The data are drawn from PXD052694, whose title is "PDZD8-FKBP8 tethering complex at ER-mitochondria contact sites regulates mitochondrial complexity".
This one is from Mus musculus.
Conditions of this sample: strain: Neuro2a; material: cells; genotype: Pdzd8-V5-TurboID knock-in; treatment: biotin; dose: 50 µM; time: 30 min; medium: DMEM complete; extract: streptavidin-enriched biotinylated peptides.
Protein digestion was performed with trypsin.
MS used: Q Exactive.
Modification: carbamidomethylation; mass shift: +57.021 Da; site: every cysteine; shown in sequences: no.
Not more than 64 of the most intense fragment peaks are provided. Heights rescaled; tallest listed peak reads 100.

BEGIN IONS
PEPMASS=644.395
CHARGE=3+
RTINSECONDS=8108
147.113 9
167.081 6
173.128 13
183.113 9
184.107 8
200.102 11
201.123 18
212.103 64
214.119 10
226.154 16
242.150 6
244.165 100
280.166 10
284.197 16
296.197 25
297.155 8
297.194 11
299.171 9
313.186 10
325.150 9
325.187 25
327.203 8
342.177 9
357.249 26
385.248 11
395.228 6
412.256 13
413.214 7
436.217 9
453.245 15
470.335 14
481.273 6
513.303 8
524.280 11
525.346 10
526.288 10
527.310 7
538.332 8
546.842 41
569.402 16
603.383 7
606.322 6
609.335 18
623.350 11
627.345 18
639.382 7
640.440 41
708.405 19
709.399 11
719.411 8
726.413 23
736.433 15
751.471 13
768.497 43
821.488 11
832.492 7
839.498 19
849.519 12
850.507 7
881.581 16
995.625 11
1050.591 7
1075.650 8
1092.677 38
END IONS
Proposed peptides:
1) VTIAQGGVLPNIQAVLLPK | firm
Modifications: none; Formula: C89H155N23O24; Matched intensity: 83%; Backbone bonds with an ion: 15 of 18; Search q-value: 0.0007; Stretches of unproven order: V1-T2, I3-A4
Annotated peaks: y1+ at 147.113, a2+ at 173.128, b2-H2O+ at 183.113, int. PN-CO at 184.107, int. AQ at 200.102, b2+ at 201.123, int. PN at 212.103, int. GGV at 214.119, y2-H2O+ at 226.154, int. IQ at 242.150, y2+ at 244.165, int. AVL at 284.197, b3-H2O+ at 296.197, int. QAV at 299.171, int. IAQ at 313.186, int. LPN at 325.187, int. GGVL at 327.203, int. QGGV at 342.177, y3+ at 357.249, b4+ at 385.248, int. IQAV at 412.256, int. PNIQ at 453.245, y4+ at 470.335, b5+ at 513.303, int. PNIQA at 524.280, y10-NH3++ at 538.332, y10++ at 546.842, y5+ at 569.402, y11++ at 603.383, b7-H2O+ at 609.335, int. PNIQAV at 623.350, b7+ at 627.345, y6+ at 640.440, b8-H2O+ at 708.405, b8+ at 726.413, y7-NH3+ at 751.471, y7+ at 768.497, b9-H2O+ at 821.488, b9+ at 839.498, y8+ at 881.581, y9+ at 995.625, b11+ at 1050.591, y10-NH3+ at 1075.650, y10+ at 1092.677